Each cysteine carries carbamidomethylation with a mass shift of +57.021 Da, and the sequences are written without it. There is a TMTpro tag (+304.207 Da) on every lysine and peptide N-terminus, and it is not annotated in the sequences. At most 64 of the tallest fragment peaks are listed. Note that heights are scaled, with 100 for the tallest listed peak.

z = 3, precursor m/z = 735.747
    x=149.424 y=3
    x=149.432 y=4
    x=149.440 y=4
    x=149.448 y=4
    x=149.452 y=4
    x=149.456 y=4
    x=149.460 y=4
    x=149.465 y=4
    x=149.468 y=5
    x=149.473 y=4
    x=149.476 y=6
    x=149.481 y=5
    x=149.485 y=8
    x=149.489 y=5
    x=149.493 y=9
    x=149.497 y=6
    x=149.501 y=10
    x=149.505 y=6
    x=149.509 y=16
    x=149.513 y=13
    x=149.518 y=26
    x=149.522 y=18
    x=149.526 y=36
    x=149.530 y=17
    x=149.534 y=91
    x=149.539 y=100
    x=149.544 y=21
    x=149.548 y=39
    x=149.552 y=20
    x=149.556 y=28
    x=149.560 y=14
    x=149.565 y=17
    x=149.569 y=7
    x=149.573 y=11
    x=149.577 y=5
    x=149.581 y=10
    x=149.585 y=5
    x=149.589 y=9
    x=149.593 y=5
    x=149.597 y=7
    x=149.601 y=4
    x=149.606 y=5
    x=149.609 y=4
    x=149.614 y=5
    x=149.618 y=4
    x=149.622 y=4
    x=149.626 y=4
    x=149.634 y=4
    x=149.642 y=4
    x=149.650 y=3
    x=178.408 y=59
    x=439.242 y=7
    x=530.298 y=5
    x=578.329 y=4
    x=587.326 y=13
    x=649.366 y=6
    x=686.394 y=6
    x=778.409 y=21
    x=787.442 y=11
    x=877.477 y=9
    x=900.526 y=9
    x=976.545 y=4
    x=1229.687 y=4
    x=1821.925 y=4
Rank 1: CLAEVVTEVLTVGQVQR
Reliability: 90%
Calculated monoisotopic mass: 2204.2159 Da | Intensity explained: 11% | Protein: Coiled-coil domain-containing glutamate-rich protein 2 (CCER2, I3L3R5) | Residues: 38-54 | Measured neutral mass: 2204.219 Da
Peak identities:
ion	m/z
b2	578.329
y5	587.326
b3	649.366
y6	686.394
b4	778.409
y7	787.442
b5	877.477
y8	900.526
b6	976.545
y11	1229.687

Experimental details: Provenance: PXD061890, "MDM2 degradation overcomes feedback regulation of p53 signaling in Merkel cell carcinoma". Sample organism: Homo sapiens. Enzyme: trypsin. Acquisition details: instrument Orbitrap Fusion Lumos, fragmentation HCD.